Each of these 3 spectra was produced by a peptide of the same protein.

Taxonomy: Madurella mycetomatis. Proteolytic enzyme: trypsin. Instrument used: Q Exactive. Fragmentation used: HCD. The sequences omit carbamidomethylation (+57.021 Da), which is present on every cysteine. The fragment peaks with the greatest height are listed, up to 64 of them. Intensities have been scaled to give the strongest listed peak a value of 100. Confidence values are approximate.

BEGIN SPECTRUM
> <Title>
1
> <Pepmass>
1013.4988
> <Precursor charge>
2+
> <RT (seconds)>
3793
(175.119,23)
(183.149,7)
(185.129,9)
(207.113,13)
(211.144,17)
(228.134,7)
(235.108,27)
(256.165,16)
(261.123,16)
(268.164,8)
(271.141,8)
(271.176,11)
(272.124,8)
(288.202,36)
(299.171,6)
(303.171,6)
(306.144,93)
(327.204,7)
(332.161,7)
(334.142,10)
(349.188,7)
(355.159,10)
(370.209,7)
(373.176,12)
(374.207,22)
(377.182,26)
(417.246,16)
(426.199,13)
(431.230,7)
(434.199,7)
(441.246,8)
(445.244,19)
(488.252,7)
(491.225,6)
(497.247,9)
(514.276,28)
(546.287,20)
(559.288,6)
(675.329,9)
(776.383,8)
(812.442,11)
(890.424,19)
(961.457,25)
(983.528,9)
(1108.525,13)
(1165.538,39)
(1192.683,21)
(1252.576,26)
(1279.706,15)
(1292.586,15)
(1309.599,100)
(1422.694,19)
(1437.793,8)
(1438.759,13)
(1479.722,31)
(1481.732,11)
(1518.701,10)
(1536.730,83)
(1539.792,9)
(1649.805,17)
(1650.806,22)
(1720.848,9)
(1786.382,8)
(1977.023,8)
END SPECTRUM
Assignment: AAYALGGLGSGFANTEEELR (secure)
Peak labels: 175.119 (y1), 288.202 (y2), 417.246 (y3), 546.287 (y4), 675.329 (y5), 776.383 (y6), 890.424 (y7), 961.457 (y8), 1108.525 (y9), 1165.538 (y10), 1252.576 (y11), 1309.599 (y12), 1422.694 (y13), 1479.722 (y14), 1536.730 (y15), 1649.805 (y16), 1720.848 (y17), 306.144 (b3), 377.182 (b4), 271.176 (y2-NH3), 1292.586 (y12-NH3), 1518.701 (y15-H2O), 349.188 (a4), 185.129 (internal-AL), 207.113 (internal-AY-CO), 228.134 (internal-LGG), 235.108 (internal-AY), 299.171 (internal-ALGG), 1650.806 (y16 iso1)

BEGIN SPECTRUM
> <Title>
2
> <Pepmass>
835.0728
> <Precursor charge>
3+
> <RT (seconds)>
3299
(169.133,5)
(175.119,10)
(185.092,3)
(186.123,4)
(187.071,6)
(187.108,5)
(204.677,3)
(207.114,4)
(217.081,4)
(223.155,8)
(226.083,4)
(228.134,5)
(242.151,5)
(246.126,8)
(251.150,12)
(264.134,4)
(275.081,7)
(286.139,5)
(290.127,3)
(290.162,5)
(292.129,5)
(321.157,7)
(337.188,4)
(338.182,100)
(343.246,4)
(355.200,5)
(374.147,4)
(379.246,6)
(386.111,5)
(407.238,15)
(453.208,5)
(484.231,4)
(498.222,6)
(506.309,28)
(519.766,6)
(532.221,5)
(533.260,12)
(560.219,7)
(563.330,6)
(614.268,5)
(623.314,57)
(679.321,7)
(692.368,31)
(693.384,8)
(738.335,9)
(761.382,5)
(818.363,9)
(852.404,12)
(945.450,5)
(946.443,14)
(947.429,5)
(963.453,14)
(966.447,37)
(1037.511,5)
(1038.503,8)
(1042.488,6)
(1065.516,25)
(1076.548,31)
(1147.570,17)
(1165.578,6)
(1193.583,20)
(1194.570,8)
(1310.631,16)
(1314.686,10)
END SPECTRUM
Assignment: HLGVVGECNVQYALQPDGLDYR (secure)
Peak labels: 175.119 (y1), 338.182 (y2), 453.208 (y3), 623.314 (y5), 738.335 (y6), 963.453 (y8), 1147.570 (y10), 1310.631 (y11), 251.150 (b2), 407.238 (b4), 506.309 (b5), 563.330 (b6), 692.368 (b7), 852.404 (b8), 966.447 (b9), 1065.516 (b10), 533.260 (b10^2), 1193.583 (b11), 321.157 (y2-NH3), 818.363 (y7-NH3), 945.450 (y8-H2O), 290.162 (b3-H2O), 223.155 (a2), 379.246 (a4), 1165.578 (a11), 187.071 (internal-GE), 228.134 (internal-VQ), 242.151 (internal-LQ), 264.134 (internal-QY-CO), 275.081 (internal-CN), 286.139 (internal-VGE), 292.129 (internal-QY), 374.147 (internal-CNV), 498.222 (internal-PDGLD)

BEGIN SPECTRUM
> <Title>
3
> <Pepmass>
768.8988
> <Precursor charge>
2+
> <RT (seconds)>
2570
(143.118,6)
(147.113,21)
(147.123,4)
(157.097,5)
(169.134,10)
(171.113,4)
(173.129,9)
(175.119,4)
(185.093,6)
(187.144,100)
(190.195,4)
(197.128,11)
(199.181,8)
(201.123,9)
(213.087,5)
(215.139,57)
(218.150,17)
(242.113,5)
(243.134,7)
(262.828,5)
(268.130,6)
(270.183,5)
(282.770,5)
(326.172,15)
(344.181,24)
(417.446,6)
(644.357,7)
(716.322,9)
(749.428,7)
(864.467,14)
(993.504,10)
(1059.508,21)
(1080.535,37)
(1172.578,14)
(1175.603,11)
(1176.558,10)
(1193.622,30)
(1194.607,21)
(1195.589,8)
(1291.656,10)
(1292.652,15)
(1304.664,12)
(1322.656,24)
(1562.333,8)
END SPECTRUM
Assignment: TLELSEDRDLFAK (secure)
Peak labels: 147.113 (y1), 218.150 (y2), 749.428 (y6), 864.467 (y7), 993.504 (y8), 1080.535 (y9), 1193.622 (y10), 1322.656 (y11), 215.139 (b2), 344.181 (b3), 1059.508 (b9), 1172.578 (b10), 201.123 (y2-NH3), 1175.603 (y10-H2O), 1304.664 (y11-H2O), 197.128 (b2-H2O), 326.172 (b3-H2O), 187.144 (a2), 243.134 (internal-LE)

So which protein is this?
Carbamoyl phosphate synthase arginine-specific large chain, mitochondrial (MMYC01_200506, A0A175WGX2).

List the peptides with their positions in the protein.
TLELSEDRDLFAK (207-219), AAYALGGLGSGFANTEEELR (255-274), HLGVVGECNVQYALQPDGLDYR (357-378).

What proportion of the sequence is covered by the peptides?
55 of 1169 residues covered (5%).